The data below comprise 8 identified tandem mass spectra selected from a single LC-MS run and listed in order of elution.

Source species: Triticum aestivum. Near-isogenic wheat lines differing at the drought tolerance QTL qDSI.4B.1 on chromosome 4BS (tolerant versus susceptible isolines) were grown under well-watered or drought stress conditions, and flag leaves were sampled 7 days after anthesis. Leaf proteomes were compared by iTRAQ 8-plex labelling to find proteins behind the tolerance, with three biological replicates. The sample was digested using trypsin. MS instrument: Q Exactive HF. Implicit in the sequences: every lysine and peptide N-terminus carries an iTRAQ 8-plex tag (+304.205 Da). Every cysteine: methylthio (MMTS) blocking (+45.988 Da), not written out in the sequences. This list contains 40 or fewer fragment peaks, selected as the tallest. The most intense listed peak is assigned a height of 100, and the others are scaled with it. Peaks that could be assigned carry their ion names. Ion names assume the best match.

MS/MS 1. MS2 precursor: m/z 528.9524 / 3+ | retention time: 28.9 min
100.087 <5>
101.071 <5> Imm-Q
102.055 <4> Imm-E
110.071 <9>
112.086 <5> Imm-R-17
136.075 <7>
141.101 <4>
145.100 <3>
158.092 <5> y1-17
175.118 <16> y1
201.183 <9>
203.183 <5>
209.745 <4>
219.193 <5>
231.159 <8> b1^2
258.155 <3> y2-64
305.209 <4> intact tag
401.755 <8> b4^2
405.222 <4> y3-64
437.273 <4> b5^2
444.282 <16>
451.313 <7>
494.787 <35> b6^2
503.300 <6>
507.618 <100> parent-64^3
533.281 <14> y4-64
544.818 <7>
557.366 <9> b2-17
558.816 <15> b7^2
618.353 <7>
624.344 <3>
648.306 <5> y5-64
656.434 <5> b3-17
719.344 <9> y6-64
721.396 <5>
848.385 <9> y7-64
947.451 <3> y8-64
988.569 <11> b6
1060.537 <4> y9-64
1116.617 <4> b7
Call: RIVEADQFM[+15.9949]R, confident, 99%
Order not fixed by the main ion series: I2-E4, F8-M9

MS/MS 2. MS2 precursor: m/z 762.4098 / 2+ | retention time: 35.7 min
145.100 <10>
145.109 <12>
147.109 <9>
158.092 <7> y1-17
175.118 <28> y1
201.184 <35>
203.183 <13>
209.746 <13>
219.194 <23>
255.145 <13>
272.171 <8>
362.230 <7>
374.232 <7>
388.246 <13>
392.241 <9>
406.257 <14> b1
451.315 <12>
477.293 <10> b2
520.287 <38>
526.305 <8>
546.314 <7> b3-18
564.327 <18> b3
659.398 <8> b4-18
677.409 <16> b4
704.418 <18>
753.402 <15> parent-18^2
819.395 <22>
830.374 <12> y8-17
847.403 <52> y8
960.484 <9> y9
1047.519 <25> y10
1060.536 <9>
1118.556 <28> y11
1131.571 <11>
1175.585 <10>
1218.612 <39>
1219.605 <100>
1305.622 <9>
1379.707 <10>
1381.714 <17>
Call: TASLPSGSGWTR, probable, 90%
Order not fixed by the main ion series: P5-T11

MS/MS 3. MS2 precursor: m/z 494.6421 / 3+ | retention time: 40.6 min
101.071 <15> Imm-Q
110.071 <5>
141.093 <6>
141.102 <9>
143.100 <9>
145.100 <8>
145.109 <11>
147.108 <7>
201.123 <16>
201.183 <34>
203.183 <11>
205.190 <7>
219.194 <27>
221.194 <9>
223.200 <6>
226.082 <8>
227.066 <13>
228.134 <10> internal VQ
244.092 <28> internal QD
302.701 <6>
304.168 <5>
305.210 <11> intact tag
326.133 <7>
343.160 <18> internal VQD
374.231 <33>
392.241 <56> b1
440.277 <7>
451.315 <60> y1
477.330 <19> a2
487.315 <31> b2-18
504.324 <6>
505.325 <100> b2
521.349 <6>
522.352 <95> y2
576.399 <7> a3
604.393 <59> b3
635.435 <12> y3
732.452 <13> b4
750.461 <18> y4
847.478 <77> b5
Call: SIVQDIAK, confident, 99%
Order not fixed by the main ion series: none

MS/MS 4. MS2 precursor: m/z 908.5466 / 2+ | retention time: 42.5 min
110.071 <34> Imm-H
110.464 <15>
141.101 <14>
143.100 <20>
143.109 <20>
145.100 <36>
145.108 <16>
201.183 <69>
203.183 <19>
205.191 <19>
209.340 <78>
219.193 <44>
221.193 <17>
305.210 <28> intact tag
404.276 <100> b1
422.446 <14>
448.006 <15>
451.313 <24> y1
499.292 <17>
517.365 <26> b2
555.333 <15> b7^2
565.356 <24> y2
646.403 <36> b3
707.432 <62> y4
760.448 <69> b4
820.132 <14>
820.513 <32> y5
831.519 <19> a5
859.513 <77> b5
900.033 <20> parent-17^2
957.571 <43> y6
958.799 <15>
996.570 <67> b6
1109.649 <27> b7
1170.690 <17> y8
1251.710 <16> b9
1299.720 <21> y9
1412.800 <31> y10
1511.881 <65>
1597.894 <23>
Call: VLENVHIAANK, confident, 99%
Order not fixed by the main ion series: none

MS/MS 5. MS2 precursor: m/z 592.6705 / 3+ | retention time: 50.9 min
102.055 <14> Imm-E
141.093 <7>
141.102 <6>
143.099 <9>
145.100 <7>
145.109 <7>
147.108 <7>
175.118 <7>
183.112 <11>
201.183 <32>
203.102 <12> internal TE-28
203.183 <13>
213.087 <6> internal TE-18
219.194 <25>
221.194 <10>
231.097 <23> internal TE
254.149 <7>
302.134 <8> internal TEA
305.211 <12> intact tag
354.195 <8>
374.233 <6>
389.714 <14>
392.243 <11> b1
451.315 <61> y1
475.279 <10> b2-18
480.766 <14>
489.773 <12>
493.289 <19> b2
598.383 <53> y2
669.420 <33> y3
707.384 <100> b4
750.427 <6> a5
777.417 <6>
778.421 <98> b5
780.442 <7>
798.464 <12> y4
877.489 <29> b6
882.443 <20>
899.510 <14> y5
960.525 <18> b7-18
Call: STVDAVTEAFK, confident, 99%
Order not fixed by the main ion series: V3-D4

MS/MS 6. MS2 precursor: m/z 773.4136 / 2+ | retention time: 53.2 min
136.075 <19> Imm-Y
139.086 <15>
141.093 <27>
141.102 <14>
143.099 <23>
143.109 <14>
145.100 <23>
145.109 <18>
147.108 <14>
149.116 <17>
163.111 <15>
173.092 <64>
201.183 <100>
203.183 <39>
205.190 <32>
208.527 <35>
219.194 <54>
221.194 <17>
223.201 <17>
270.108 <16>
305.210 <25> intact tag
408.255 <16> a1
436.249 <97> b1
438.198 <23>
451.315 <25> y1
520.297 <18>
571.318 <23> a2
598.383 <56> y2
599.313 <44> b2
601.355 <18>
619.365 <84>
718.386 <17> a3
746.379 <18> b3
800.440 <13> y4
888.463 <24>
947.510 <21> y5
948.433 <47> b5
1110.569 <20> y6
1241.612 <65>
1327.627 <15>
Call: MYFSDFK, confident, 99%
Order not fixed by the main ion series: S4-D5

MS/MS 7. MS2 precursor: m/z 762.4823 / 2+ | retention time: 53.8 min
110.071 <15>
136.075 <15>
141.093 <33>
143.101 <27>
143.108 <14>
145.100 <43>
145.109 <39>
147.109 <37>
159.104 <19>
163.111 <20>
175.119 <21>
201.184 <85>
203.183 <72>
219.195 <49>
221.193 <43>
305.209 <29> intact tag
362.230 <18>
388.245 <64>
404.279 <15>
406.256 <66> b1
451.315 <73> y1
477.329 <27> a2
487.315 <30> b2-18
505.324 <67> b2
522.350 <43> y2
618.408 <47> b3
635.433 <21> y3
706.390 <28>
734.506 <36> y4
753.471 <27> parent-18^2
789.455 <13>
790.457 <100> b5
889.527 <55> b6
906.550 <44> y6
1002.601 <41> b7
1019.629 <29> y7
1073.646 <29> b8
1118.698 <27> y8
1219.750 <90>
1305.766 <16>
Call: TVLGDVLAK, confident, 99%
Order not fixed by the main ion series: G4-D5

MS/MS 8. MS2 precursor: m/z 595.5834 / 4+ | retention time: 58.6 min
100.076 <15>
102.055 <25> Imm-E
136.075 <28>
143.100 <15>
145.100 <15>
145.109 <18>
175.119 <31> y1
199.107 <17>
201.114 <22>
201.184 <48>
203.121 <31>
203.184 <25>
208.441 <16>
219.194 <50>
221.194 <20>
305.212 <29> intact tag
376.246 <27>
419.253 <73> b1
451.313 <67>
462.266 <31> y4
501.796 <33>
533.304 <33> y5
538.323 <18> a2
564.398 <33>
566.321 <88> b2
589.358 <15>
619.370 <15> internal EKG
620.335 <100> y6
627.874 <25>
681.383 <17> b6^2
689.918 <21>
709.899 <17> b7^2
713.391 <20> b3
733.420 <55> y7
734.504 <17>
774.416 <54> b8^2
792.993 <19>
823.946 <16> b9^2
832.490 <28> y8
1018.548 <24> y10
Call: NFFSEKGEVLSATVSR, confident, 99%
Order not fixed by the main ion series: S4-K6, T13-S15